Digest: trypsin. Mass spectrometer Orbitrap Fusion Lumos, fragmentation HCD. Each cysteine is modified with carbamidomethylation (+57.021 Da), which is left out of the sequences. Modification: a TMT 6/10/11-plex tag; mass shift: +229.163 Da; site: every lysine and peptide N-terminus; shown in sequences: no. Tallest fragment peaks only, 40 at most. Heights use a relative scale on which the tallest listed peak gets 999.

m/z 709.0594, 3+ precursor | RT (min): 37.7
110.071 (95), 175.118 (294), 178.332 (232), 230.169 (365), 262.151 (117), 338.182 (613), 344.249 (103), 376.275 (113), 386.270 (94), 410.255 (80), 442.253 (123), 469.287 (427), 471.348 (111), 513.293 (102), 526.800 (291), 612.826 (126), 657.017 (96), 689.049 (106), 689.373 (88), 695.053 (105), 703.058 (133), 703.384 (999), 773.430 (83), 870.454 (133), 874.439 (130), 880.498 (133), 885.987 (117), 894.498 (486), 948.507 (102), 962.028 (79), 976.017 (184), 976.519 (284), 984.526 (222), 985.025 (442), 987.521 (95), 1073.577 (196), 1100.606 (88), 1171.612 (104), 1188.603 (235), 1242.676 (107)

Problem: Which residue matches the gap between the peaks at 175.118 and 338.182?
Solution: Between the peaks lies a gap of 163.064, matching tyrosine (Y), for which the residue mass is 163.063.

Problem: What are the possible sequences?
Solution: RVSISEGDDKIEYR
ID confidence: confident

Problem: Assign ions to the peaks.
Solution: {"175.118": "y1", "230.169": "intact tag", "338.182": "y2", "386.270": "b1", "469.287": "y5(2+)", "471.348": "KI internal", "526.800": "y6(2+)", "612.826": "y8(2+)", "703.058": "prec-18(3+)", "703.384": "prec-17(3+)", "773.430": "b10(2+)", "870.454": "y13(2+)", "885.987": "b12-17(2+)", "894.498": "b12(2+)", "1073.577": "b8", "1188.603": "b9"}

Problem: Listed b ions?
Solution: b1, b8, b9, b10 and b12.

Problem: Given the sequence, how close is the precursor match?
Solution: m/z (calc) = 709.0600; error = -0.8 ppm.